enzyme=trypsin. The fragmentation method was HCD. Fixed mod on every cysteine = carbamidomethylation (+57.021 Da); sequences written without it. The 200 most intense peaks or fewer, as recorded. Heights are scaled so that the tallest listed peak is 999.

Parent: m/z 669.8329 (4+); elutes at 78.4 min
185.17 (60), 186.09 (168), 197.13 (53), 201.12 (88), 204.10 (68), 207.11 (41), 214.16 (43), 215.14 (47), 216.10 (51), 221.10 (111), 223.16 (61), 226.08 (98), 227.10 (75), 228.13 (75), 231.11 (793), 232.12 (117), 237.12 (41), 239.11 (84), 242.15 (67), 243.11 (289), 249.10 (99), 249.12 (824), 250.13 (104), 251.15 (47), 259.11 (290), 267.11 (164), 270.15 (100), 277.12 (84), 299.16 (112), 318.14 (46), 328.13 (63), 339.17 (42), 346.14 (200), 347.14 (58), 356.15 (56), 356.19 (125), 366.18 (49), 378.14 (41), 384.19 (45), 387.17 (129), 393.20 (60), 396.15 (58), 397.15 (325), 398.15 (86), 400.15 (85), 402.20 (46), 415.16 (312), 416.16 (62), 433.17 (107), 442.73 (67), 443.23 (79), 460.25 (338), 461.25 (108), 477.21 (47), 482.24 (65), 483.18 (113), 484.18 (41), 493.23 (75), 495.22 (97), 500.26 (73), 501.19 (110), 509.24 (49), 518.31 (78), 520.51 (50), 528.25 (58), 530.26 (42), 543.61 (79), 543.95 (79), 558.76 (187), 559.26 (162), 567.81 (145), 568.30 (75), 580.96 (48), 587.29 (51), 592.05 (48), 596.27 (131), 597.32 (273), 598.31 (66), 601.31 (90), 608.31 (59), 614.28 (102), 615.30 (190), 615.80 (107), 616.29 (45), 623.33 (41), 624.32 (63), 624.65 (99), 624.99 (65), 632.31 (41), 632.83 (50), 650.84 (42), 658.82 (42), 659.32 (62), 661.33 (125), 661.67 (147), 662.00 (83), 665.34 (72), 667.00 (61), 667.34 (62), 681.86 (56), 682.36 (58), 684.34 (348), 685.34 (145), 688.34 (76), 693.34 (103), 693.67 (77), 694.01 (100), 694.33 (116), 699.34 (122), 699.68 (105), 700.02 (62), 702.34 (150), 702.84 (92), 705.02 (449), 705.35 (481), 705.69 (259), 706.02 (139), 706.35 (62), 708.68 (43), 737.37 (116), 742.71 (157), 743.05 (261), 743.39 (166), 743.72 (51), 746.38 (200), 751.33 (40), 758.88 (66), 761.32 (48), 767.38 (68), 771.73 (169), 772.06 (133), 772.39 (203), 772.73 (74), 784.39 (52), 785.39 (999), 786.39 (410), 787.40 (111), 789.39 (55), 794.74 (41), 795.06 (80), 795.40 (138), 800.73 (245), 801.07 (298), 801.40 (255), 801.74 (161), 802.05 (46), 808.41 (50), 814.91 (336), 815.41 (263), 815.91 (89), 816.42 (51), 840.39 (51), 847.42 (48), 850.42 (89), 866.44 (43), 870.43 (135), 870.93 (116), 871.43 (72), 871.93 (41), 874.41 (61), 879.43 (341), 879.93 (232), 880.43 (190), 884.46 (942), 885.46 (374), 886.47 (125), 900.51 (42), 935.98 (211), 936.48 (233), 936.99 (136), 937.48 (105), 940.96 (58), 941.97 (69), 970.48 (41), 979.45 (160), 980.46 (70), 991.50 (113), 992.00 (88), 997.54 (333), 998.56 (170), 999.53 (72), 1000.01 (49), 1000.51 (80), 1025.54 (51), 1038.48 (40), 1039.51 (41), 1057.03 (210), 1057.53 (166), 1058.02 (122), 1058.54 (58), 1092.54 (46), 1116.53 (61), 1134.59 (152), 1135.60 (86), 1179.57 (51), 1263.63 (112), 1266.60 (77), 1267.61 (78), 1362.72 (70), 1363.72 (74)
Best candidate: EFSSINQIEHEVEHLVTSHGLDR [99%]
Molecular formula: C115H178N34O40; Precursor mass error: +3.2 ppm; Intensity explained: 65%; Bond coverage: 18 of 22; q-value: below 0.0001; Neutral mass: 2675.302 Da; Residues whose order the peaks leave open: E1-F2, G20-R23
Identified fragments:
* 201.12 = SI internal
* 214.16 = QI-CO internal
* 223.16 = HL-CO internal
* 228.13 = IN internal
* 239.11 = EH-CO internal
* 242.15 = QI internal
* 243.11 = NQ internal
* 249.10 = EH-H2O internal
* 249.12 = a2
* 250.13 = a2 13C
* 251.15 = HL internal
* 259.11 = b2-H2O
* 267.11 = EH internal
* 277.12 = b2
* 299.16 = y5++
* 346.14 = b3-H2O
* 347.14 = b3-H2O 13C
* 356.19 = INQ internal
* 366.18 = HEV internal
* 378.14 = EHE-H2O internal
* 384.19 = y7-H2O++
* 393.20 = y7++
* 396.15 = EHE internal
* 402.20 = SSIN internal
* 433.17 = b4-H2O
* 442.73 = y8++
* 443.23 = y4-NH3
* 460.25 = y4
* 461.25 = y4 13C
* 495.22 = EHEV internal
* 509.24 = IEHE internal
* 543.61 = y14+++
* 543.95 = y14+++ 13C
* 567.81 = y10++
* 597.32 = y5
* 623.33 = y11-H2O++
* 624.32 = y16+++
* 624.65 = y16+++ 13C
* 624.99 = y16+++ 13C2
* 667.00 = y17+++
* 667.34 = y17+++ 13C
* 681.86 = y12++
* 682.36 = y12++ 13C
* 684.34 = y6
* 685.34 = y6 13C
* 705.02 = y18+++
* 705.35 = y18+++ 13C
* 705.69 = y18+++ 13C2
* 706.02 = y18+++ 13C3
* 737.37 = y13-H2O++
* 742.71 = y19+++
* 743.05 = y19+++ 13C
* 743.39 = y19+++ 13C2
* 743.72 = y19+++ 13C3
* 746.38 = y13++
* 767.38 = y7-H2O
* 771.73 = y20+++
* 772.06 = y20+++ 13C
* 772.39 = y20+++ 13C2
* 772.73 = y20+++ 13C3
* 785.39 = y7
* 786.39 = y7 13C
* 787.40 = y7 13C2
* 800.73 = y21+++
* 801.07 = y21+++ 13C
* 801.40 = y21+++ 13C2
* 801.74 = y21+++ 13C3
* 814.91 = y14++
* 815.41 = y14++ 13C
* 815.91 = y14++ 13C2
* 816.42 = y14++ 13C3
* 840.39 = b14++
* 866.44 = y8-H2O
* 870.43 = y15-H2O++
* 870.93 = y15-H2O++ 13C
* 871.43 = y15-H2O++ 13C2
* 871.93 = y15-H2O++ 13C3
* 879.43 = y15++
* 879.93 = y15++ 13C
* 880.43 = y15++ 13C2
* 884.46 = y8
* 885.46 = y8 13C
* 886.47 = y8 13C2
* 935.98 = y16++
* 936.48 = y16++ 13C
* 936.99 = y16++ 13C2
* 937.48 = y16++ 13C3
* 991.50 = y17-NH3++
* 992.00 = y17-NH3++ 13C
* 997.54 = y9
* 1000.01 = y17++
* 1000.51 = y17++ 13C
* 1057.03 = y18++
* 1057.53 = y18++ 13C
* 1134.59 = y10
* 1135.60 = y10 13C
* 1263.63 = y11
* 1362.72 = y12
* 1363.72 = y12 13C